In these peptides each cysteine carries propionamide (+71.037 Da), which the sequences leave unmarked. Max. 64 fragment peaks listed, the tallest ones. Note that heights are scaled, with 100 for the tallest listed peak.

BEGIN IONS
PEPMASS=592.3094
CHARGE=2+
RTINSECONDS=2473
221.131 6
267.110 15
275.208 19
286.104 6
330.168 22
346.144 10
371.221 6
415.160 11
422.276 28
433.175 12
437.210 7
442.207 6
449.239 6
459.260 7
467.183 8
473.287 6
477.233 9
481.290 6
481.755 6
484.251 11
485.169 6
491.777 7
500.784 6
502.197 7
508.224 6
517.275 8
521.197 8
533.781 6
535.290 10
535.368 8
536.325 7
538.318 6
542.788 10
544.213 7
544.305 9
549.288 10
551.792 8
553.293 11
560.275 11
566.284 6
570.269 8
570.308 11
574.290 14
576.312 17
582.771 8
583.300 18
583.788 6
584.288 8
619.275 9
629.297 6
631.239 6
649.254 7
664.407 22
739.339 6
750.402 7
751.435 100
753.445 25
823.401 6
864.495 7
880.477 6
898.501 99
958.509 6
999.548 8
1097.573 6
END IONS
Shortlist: {"N(-nh3)STFSEIFKK": 0.70, "something unlisted": 0.30}
Assigned peaks: y2 (275.21), b3 (286.10), int. SEI (330.17), b4-H2O (415.16), y3 (422.28), b4 (433.18), int. FSEI (477.23), b5-H2O (502.20), y9-NH3²⁺ (535.29), y4 (535.37), p-H2O²⁺ (583.30), p-NH3²⁺ (583.79), p-NH3²⁺ 13C (584.29), b6-H2O (631.24), b6 (649.25), y5 (664.41), y6 (751.44), y7-H2O (880.48), y7 (898.50), y8 (999.55)

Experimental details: The analysed material came from Homo sapiens. Conditions of this sample: material: cerebral cortex; clinical group: Alzheimer disease; extract: sarkosyl-insoluble fraction. Proteins were subjected to digestion with trypsin. Run on timsTOF Pro.